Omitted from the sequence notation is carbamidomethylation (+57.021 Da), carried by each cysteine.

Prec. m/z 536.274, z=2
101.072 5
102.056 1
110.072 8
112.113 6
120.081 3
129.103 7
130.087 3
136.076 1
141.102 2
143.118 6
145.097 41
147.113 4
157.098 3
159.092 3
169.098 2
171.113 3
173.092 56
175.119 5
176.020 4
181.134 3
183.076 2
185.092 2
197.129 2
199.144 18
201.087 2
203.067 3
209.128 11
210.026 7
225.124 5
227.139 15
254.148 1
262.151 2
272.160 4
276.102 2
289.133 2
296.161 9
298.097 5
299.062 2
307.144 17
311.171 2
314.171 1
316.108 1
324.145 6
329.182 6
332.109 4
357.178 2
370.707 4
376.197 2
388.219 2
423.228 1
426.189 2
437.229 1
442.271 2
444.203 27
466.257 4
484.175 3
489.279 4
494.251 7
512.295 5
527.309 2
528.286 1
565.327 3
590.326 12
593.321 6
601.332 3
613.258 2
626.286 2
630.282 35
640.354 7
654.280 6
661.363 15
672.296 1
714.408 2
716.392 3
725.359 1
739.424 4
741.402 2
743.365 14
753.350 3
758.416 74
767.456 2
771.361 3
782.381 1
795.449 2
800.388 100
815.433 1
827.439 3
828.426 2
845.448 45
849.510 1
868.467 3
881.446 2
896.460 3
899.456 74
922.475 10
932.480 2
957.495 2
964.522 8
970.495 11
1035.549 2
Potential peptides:
#1 TAVGIWHCK	0.99
Elemental formula: C48H74N14O12S
Theoretical neutral mass: 1070.5331 Da
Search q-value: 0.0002
Protein: Ribosomal L37ae protein family (ACA1_068680, L8HCL2)
Protein's organism: Acanthamoeba castellanii
Marked peaks:
110.072: imm H
129.103: y1-H2O
130.087: y1-NH3
143.118: internal AV-CO
145.097: a2
147.113: y1
157.098: internal VG
159.092: imm W
171.113: internal AV
173.092: b2
254.148: b3-H2O
272.160: b3
289.133: y2-H2O
298.097: internal HC
307.144: y2
311.171: b4-H2O
324.145: internal WH
329.182: b4
426.189: y3-H2O
437.229: internal IWH
442.271: b5
444.203: y3
484.175: internal WHC
494.251: internal GIWH
613.258: y4-NH3
630.282: y4
743.365: y5
800.388: y6
899.456: y7
970.495: y8

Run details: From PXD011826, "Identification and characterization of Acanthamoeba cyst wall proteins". The material is from Acanthamoeba castellanii str. Neff. Conditions of this sample: strain: Neff; material: purified mature cyst walls. Peptides were generated by digestion with trypsin.